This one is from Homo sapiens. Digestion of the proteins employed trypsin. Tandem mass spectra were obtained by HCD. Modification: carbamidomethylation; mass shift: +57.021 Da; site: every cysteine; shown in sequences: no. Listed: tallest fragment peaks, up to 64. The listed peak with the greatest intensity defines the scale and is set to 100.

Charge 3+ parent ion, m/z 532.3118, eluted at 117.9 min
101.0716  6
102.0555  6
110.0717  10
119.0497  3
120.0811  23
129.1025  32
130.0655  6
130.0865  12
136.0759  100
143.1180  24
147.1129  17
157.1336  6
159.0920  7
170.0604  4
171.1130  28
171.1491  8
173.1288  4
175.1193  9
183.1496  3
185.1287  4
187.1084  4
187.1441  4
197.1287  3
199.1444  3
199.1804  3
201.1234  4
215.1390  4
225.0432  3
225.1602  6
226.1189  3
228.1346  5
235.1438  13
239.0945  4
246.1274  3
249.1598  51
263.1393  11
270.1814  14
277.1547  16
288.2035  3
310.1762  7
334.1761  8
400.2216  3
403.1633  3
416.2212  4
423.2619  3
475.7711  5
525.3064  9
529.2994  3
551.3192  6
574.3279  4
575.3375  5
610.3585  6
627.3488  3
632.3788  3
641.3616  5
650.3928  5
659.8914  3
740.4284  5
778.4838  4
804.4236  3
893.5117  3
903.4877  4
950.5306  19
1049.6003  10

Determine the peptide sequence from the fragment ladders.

From precursor m/z 532.3118 and charge 3+, the neutral mass comes to 1593.914 Da.

y ladder, read from the C-terminal end, beginning with water plus a proton (19.018):
y1 147.1129: +128.0951 = K
y2 310.1762: +163.0633 = Y
y3 423.2619: +113.0857 = L/I
y4 551.3192: +128.0573 = Q
y5 650.3928: +99.0736 = V
y6 778.4838: +128.0910 = K
y7 893.5117: +115.0279 = D
y8 950.5306: +57.0189 = G
y9 1049.6003: +99.0697 = V
Delta mass, final y ion to intact peptide (MH+): 545.32 = a gap, not read here

Together the steps give {545.32}VGDKVQLYK, with each open stretch written as its mass. Each L may be isoleucine.

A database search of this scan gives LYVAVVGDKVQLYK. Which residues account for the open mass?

LYVAV accounts for the 545.32 gap (calc. 545.321).
Its calculated mass is 1593.913 Da, and the precursor gives 1593.914.

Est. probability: 99%
Matched peaks:
101.0716,immonium Q
129.1025,y1-18
130.0865,y1-17
136.0759,immonium Y
143.1180,int VA-28
147.1129,y1
171.1130,int VA
171.1491,int VV-28
199.1444,int VV
228.1346,int VQ
235.1438,int YV-28
249.1598,a2
263.1393,int YV
270.1814,int VAV
277.1547,b2
310.1762,y2
334.1761,int YVA
400.2216,int VGDK
423.2619,y3
475.7711,y8(2+)
525.3064,y9(2+)
551.3192,y4
610.3585,y11(2+)
650.3928,y5
659.8914,y12(2+)
778.4838,y6
893.5117,y7
950.5306,y8
1049.6003,y9